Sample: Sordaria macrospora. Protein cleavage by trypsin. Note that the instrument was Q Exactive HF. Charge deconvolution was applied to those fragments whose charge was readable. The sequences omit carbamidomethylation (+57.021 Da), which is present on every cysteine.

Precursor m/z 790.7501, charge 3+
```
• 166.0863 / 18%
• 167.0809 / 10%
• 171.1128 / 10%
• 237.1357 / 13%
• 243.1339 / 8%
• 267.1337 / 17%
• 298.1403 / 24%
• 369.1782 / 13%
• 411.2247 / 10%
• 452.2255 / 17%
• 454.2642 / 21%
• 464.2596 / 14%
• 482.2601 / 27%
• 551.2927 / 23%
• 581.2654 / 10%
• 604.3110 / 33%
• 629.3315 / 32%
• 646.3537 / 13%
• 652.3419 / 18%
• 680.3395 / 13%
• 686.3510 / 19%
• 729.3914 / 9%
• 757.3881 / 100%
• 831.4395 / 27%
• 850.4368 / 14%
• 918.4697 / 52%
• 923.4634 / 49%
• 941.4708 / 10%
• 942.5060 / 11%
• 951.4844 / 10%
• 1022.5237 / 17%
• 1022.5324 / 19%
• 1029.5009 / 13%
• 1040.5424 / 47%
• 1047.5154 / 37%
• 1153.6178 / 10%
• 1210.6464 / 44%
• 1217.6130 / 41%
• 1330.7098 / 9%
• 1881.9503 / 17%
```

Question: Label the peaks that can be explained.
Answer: b7 (757.3881), y9 (918.4697), b9-H2O (923.4634), b10 (1040.5424), b12 (1210.6464), y12 (1217.6130), y10 (1047.5154), y5 (604.3110), b6 (629.3315), b5 (482.2601), y8 (831.4395), b3 (298.1403), a5 (454.2642), int(PEALFQ) (686.3510), b10-H2O (1022.5324), y1 (166.0863), y2 (267.1337), b4 (369.1782), y10-H2O (1029.5009), int(HV) (237.1357), b11 (1153.6178), b9 (941.4708), int(PEAL) (411.2247), int(LG) (171.1128), y13 (1330.7098), a7 (729.3914), int(LE) (243.1339)

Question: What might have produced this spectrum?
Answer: APEALFQPSVLGLESGGIHVTTF (0.99)

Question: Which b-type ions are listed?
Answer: b3, b4, b5, b6, b7, b9, b10, b11 and b12.

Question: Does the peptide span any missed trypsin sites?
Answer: It has none.

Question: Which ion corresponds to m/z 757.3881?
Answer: Ion: b7. m/z: 757.3881. Corresponds to the first 7 residues (APEALFQ), charge 1+.